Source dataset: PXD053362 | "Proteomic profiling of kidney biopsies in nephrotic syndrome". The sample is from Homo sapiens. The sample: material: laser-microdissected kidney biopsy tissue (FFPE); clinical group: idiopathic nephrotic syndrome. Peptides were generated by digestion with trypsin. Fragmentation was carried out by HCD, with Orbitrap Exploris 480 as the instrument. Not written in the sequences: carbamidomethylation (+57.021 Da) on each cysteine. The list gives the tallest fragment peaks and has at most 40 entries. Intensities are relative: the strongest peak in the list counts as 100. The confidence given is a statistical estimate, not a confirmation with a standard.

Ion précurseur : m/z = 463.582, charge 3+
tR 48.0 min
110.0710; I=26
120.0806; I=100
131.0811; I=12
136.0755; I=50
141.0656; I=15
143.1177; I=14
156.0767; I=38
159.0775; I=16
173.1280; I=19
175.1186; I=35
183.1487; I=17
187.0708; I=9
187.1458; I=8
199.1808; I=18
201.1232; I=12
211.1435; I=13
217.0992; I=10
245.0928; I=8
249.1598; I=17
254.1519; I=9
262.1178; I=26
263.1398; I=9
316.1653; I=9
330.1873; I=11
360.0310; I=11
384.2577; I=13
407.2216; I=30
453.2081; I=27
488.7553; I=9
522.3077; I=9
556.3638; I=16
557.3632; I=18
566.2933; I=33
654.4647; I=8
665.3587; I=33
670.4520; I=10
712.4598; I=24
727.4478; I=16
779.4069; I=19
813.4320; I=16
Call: ADIIYPGHGPVIH
Assignment confidence: 99%
Elemental formula: C65H97N17O17 | Share of listed intensity explained: 28% | From protein: Endoribonuclease LACTB2 (LACTB2, Q53H82) | Residues: 192-204 | Precursor neutral mass: 1387.724 Da | Peptide ends: one end was not made by the enzyme | Stretches of unproven order: A1-D2, P6-G7, G9-I12
Identified fragments:
110.0710; I=26 (H immonium)
120.0806; I=100 (?)
131.0811; I=12 (?)
136.0755; I=50 (Y immonium)
141.0656; I=15 (?)
143.1177; I=14 (?)
156.0767; I=38 (y1+)
159.0775; I=16 (a2+)
173.1280; I=19 (?)
175.1186; I=35 (?)
183.1487; I=17 (?)
187.0708; I=9 (b2+)
187.1458; I=8 (?)
199.1808; I=18 (?)
201.1232; I=12 (?)
211.1435; I=13 (?)
217.0992; I=10 (?)
245.0928; I=8 (?)
249.1598; I=17 (?)
254.1519; I=9 (internal GPV)
262.1178; I=26 (?)
263.1398; I=9 (?)
316.1653; I=9 (?)
330.1873; I=11 (y6++)
360.0310; I=11 (?)
384.2577; I=13 (?)
407.2216; I=30 (y8++)
453.2081; I=27 (?)
488.7553; I=9 (y9++)
522.3077; I=9 (y5+)
556.3638; I=16 (?)
557.3632; I=18 (?)
566.2933; I=33 (?)
654.4647; I=8 (?)
665.3587; I=33 (?)
670.4520; I=10 (?)
712.4598; I=24 (?)
727.4478; I=16 (?)
779.4069; I=19 (?)
813.4320; I=16 (y8+)